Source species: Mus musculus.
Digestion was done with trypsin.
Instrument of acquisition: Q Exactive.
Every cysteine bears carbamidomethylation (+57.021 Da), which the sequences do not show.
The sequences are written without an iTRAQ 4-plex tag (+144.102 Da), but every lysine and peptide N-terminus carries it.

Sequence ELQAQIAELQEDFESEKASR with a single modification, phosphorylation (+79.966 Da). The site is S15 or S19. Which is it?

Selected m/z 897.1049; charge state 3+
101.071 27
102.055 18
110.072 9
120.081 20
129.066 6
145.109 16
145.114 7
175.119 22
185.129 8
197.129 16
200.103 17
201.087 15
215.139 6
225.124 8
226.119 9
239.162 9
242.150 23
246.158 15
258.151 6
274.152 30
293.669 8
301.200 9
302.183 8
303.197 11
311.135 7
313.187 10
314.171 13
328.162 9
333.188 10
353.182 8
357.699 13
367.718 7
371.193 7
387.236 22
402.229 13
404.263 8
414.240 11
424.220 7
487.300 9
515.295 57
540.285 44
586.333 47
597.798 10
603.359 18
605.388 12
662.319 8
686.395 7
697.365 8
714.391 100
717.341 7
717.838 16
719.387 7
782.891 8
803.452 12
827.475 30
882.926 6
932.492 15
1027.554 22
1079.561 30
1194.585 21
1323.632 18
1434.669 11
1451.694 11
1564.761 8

Take y4²⁺ at 303.197, y3 at 333.188 and y4 at 605.388: this evidence fits S15 and not S19. Position of the modification: S15. Written out: ELQAQIAELQEDFES[Phospho]EKASR.

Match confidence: 0.99
Labelled peaks: 175.12 -> y1, 333.19 -> y3, 605.39 -> y4, 303.20 -> y4²⁺, 367.72 -> y5²⁺, 274.15 -> b1, 387.24 -> b2, 515.30 -> b3, 586.33 -> b4, 714.39 -> b5, 827.48 -> b6, 1027.55 -> b8, 803.45 -> y6-H3PO4, 402.23 -> y6-H3PO4²⁺, 932.49 -> y7-H3PO4, 1079.56 -> y8-H3PO4, 540.29 -> y8-H3PO4²⁺, 1194.59 -> y9-H3PO4, 597.80 -> y9-H3PO4²⁺, 1323.63 -> y10-H3PO4, 662.32 -> y10-H3PO4²⁺, 1451.69 -> y11-H3PO4, 1564.76 -> y12-H3PO4, 782.89 -> y12-H3PO4²⁺, 882.93 -> y14-H3PO4²⁺, 697.37 -> b5-NH3, 246.16 -> a1, 487.30 -> a3, 686.40 -> a5, 185.13 -> internal-IA, 200.10 -> internal-QA, 201.09 -> internal-AE, 242.15 -> internal-LQ, 313.19 -> internal-LQA, 314.17 -> internal-IAE, 328.16 -> internal-QAQ, 353.18 -> internal-ELQ-H2O, 371.19 -> internal-ELQ, 101.07 -> immonium Q, 102.06 -> immonium E, 120.08 -> immonium F, 145.11 -> tag ion